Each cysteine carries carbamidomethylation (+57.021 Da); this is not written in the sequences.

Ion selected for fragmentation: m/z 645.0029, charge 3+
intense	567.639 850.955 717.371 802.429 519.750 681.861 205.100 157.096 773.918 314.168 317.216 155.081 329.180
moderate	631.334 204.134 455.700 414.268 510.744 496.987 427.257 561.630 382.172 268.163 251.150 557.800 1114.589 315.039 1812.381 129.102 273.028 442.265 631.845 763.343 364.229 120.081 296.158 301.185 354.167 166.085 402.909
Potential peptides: {"TMPGIATFSSRPQAVQGGK": 0.90}
Modifications: none; Chemical formula: C83H137N25O26S; From protein: Translation initiation factor IF-3, mitochondrial (MTIF3, Q9H2K0); Taxon: Homo sapiens; Order not shown by the fragments: T1-M2, S9-G17, G18-K19
Labelled peaks:
204.134  y2
1114.589  y11
557.800  y11++
631.334  y12++
681.861  y13++
717.371  y14++
773.918  y15++
802.429  y16++
850.955  y17++
567.639  y17+++
129.102  y1-H2O
205.100  a2
155.081  internal PG
268.163  internal PGI
120.081  immonium F

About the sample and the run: The sample comes from Homo sapiens. Fragmentation | HCD.